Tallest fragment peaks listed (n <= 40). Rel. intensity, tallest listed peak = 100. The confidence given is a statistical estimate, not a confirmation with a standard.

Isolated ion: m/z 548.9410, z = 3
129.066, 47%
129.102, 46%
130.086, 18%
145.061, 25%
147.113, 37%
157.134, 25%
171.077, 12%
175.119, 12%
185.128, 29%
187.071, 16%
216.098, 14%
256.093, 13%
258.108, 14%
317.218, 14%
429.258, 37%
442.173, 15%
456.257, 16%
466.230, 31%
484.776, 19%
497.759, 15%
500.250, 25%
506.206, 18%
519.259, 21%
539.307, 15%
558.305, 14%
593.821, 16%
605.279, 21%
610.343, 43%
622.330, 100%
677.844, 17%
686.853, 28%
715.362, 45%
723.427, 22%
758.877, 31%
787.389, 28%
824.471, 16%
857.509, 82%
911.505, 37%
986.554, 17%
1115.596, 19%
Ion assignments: 147.113 is y1 +K | 317.218 is y3 +GL | 857.509 is y8 | 429.258 is y8(2+) | 986.554 is y9 +E | 1115.596 is y10 +E | 558.305 is y10(2+) | 593.821 is y11(2+) +A | 622.330 is y12(2+) +G | 686.853 is y13(2+) +E | 715.362 is y14(2+) +G | 758.877 is y15(2+) +S | 787.389 is y16(2+) +G | 129.066 is b2 +AG | 216.098 is b3 +S | 129.102 is y1-H2O | 130.086 is y1-NH3 | 484.776 is y9-H2O(2+) | 677.844 is y13-H2O(2+) | 145.061 is internal GS | 187.071 is internal GE | 258.108 is internal EGA
Top candidate: AGSGEGAEEPSKVEGLK 0.99
Elemental formula: C68H113N19O28
Monoisotopic mass: 1643.8002 Da
Share of listed intensity explained: 64%
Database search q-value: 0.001
Neutral mass: 1643.801 Da

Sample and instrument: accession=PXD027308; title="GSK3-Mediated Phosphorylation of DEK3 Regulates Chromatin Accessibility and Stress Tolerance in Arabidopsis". The sample derives from Arabidopsis thaliana. Digestion protease: trypsin. Setup: Q Exactive, HCD.